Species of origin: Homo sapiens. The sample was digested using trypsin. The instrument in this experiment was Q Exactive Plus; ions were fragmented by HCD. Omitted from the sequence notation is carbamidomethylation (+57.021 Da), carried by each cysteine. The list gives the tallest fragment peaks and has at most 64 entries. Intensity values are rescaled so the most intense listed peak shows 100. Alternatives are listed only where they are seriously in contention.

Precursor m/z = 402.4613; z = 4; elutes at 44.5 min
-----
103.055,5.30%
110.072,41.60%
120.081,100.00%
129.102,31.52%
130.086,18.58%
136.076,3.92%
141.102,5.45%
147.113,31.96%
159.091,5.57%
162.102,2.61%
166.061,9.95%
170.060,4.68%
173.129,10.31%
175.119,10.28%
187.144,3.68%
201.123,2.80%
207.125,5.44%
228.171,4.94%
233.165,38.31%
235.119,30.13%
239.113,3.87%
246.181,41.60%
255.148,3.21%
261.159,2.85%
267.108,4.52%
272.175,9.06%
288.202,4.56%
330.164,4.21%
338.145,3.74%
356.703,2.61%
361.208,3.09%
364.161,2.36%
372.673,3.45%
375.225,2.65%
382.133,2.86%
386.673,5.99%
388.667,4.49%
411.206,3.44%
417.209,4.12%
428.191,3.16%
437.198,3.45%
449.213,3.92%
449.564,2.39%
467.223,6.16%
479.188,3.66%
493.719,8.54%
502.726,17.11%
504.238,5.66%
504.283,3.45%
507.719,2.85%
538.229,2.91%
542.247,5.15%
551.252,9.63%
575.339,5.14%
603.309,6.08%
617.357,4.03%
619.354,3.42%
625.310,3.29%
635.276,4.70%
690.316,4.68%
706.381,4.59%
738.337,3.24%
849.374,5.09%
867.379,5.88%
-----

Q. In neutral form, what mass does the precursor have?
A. (m/z − 1.00728) × 4 = 1605.816 Da.

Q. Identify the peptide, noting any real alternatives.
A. FIPHEN[+0.9840]GVHTIDVK
Confidence: 90%

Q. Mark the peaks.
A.
| m/z | ion |
|---|---|
| 120.08 | imm. F |
| 110.07 | imm. H |
| 246.18 | y2 |
| 233.17 | a2 |
| 147.11 | y1 |
| 129.10 | y1-H2O |
| 235.12 | int PH |
| 130.09 | y1-NH3 |
| 467.22 | int HTID |
| 207.13 | int PH-CO |
| 575.34 | y5 |
| 228.17 | y2-H2O |
| 635.28 | int PHEN[+0.9840]GV |
| 267.11 | int HE |
| 330.16 | int TID |
| 417.21 | y11+++ |
| 239.11 | int HT |
| 479.19 | int PHEN[+0.9840] |
| 625.31 | y11++ |
| 361.21 | y3 |
| 382.13 | int HEN[+0.9840] |
| 261.16 | b2 |
| 356.70 | y6++ |
| 449.56 | y12+++ |
| 364.16 | int PHE |

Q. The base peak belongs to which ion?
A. Ion imm. F is the peak at m/z 120.081: the immonium ion of phenylalanine.